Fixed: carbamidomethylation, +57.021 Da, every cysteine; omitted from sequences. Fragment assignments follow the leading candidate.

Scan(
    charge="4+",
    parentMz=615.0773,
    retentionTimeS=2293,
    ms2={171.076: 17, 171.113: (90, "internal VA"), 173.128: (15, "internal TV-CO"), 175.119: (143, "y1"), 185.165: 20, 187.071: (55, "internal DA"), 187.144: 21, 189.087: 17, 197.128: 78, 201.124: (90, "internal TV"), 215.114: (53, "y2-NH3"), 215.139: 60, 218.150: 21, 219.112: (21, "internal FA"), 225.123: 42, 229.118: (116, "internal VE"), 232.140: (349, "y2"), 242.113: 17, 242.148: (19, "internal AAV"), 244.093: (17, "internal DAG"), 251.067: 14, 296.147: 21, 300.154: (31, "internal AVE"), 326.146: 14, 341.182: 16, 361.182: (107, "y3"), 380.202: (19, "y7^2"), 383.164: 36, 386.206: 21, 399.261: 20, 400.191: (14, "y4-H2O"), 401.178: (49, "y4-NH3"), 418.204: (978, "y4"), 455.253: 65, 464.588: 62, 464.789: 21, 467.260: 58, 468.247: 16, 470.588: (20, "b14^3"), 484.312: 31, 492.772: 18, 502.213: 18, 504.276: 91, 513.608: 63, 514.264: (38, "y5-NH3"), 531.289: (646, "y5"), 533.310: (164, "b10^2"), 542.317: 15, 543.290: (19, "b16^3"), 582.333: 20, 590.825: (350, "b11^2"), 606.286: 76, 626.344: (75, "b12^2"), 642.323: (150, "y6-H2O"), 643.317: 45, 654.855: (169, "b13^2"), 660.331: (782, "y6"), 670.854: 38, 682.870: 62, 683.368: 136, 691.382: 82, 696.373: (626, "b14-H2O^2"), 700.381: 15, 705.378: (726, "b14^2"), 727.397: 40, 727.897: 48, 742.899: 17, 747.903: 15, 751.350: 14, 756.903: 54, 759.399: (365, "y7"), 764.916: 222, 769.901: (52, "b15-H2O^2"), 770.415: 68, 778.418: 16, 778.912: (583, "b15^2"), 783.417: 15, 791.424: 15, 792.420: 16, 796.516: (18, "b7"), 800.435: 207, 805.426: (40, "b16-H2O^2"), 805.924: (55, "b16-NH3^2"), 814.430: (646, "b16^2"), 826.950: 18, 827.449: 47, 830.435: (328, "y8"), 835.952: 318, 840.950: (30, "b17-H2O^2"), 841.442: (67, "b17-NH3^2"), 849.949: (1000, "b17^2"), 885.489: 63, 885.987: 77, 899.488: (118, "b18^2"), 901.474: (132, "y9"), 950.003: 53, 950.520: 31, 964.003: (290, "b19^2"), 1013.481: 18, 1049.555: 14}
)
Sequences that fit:
- RLVATVRPGDDAGTFAAVELGEGR 99%
Modifications: none
Elemental formula: C105H173N33O35
Monoisotopic mass: 2456.2772 Da
Cleavages seen: 15 of 23
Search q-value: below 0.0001
Protein: TonB-dependent receptor (MXAN_7331, Q1CVX9)
Residues: 296-319
Organism: Myxococcus xanthus
Observed mass: 2456.280 Da

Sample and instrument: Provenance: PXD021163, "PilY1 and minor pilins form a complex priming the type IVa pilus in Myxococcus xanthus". The sample comes from Myxococcus xanthus DK 1622. The sample: strain: DK1622 derivative. Proteolytic enzyme: trypsin. Mass spectrometer: Q Exactive.